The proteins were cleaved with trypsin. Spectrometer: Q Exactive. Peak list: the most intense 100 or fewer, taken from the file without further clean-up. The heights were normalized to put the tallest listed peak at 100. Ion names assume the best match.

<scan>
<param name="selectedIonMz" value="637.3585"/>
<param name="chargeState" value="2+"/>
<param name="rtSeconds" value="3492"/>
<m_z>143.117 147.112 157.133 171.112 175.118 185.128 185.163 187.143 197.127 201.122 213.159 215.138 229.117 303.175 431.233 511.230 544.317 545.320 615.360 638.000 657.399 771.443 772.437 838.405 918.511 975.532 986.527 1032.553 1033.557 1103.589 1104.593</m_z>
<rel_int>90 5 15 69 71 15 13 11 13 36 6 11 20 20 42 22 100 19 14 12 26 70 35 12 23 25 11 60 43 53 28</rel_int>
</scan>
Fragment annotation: 175.12 (y1 +R) | 303.18 (y2 +Q) | 431.23 (y3 +Q) | 544.32 (y4 +L) | 657.40 (y5 +I) | 771.44 (y6 +N) | 918.51 (y7 +F) | 975.53 (y8 +G) | 1032.55 (y9 +G) | 1103.59 (y10 +A) | 171.11 (b2 +GL) | 143.12 (a2) | 157.13 (internal LA-CO) | 185.13 (internal LA) | 545.32 (y4 isotope) | 1033.56 (y9 isotope) | 1104.59 (y10 isotope)
Best match: GLAGGFNILQQR (strong)
Modified residues: none; Chemical formula: C56H92N18O16; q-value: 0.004; Measured neutral mass: 1272.702 Da; Stretches of unproven order: G1-L2